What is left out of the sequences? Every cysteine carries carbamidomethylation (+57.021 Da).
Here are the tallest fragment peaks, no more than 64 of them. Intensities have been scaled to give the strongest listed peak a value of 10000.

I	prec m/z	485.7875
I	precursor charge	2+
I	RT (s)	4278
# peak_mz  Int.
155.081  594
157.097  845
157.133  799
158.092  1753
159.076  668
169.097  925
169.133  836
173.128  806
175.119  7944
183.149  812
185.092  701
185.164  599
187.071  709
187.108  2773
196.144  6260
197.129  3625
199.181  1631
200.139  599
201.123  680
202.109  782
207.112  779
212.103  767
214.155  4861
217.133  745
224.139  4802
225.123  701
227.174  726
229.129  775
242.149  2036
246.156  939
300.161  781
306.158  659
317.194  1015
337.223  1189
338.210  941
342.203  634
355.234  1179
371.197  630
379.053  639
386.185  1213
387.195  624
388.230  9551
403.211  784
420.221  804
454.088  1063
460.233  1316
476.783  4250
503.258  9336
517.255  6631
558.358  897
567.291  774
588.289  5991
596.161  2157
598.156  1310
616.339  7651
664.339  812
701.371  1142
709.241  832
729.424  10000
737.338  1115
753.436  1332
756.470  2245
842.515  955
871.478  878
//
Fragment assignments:
* 158.092 = y1-NH3
* 159.076 = int DA-CO
* 175.119 = y1
* 187.071 = int DA
* 199.181 = int LL-CO
* 214.155 = a2
* 224.139 = b2-H2O
* 225.123 = b2-NH3
* 227.174 = int LL
* 229.129 = y2-NH3
* 242.149 = b2
* 246.156 = y2
* 317.194 = y3
* 337.223 = b3-H2O
* 338.210 = b3-NH3
* 342.203 = int LLD
* 355.234 = b3
* 388.230 = y4
* 476.783 = precursor-H2O^2
* 503.258 = y5
* 616.339 = y6
* 729.424 = y7
* 842.515 = y8
Putative peptide: QLLLDAAAR (confidence 99%)
PTMs: none
Bond coverage: 8 of 8
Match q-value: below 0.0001
Protein match: Transcriptional regulator, TetR family (SPO3388, Q5LN24)
Position in protein: 16-24
Species: Ruegeria pomeroyi

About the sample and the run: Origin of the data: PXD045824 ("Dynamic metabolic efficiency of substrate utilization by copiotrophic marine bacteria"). Species in the dataset: Alteromonas macleodii and Ruegeria pomeroyi DSS-3. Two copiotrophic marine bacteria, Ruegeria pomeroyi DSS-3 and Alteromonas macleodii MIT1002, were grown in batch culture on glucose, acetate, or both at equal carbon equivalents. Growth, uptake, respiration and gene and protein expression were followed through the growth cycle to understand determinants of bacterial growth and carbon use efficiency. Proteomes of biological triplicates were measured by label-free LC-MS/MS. The protein sample was treated with trypsin for digestion. The instrument used was Orbitrap Fusion.